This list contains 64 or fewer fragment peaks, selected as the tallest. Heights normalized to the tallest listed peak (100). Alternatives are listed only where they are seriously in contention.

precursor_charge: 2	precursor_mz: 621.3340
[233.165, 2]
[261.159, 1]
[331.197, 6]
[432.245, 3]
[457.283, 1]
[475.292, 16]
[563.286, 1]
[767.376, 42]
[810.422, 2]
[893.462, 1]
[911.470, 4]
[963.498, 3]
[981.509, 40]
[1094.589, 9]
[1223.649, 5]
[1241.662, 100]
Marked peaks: {"331.197": "y3 +PSK", "432.245": "y4 +T", "563.286": "y5 +M", "767.376": "y7 +FG", "981.509": "y8 +K(hib)", "1094.589": "y9 +L", "261.159": "b2 +FL", "475.292": "b3 +K(hib)", "810.422": "b6 +FGM", "911.470": "b7 +T", "963.498": "y8-H2O", "457.283": "b3-H2O", "893.462": "b7-H2O", "233.165": "a2", "1241.662": "prec"}
Interpretation: FLK(hib)FGMTPSK (0.90)
Error: +0.7 ppm | Cleavages seen: 6 of 9 | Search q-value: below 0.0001 | Species: Mus musculus | Observed mass: 1240.653 Da | Residues whose order the peaks leave open: F4-G5, P8-K10

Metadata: In terms of species, the sample is from Mus musculus. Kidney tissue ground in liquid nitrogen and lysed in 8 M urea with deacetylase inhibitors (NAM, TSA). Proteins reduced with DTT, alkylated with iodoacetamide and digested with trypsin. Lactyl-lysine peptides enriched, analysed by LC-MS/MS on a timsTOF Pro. The sample: material: kidney. Digestion was done with trypsin. The mass spectrometer used for acquisition was timsTOF Pro. Fragment m/z values are singly charged equivalents where a charge could be assigned, and as recorded otherwise.